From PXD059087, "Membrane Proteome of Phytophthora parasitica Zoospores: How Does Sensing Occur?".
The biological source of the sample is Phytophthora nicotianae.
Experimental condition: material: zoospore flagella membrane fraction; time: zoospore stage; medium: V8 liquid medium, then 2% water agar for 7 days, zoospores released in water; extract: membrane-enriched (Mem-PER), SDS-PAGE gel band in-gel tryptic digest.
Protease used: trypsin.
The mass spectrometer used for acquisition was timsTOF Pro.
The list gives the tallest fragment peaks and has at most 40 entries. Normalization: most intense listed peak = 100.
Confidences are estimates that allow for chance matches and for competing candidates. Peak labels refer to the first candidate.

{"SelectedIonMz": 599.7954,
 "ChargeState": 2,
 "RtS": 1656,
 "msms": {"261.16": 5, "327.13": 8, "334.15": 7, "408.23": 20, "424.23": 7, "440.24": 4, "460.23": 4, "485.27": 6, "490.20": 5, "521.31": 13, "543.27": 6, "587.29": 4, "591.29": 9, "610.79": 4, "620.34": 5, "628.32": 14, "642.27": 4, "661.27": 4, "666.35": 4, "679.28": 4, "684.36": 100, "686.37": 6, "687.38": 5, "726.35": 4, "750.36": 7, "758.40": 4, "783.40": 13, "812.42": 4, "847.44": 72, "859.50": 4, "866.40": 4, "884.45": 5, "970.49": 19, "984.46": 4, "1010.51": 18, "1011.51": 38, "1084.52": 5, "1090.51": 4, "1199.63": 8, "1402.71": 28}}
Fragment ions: y2 at 261.16, y3 at 408.23, y4 at 521.31, y5 at 684.36, y6 at 847.44, y7 at 1010.51, p-NH3²⁺ at 591.29, int(YY) at 327.13, int(YYY) at 490.20, int(YYIF) at 587.29
Possible sequences: {"STYYYIFNK": "99%"}
Modified residues: none | Calculated monoisotopic mass: 1197.5706 Da | Bond coverage: 6 of 8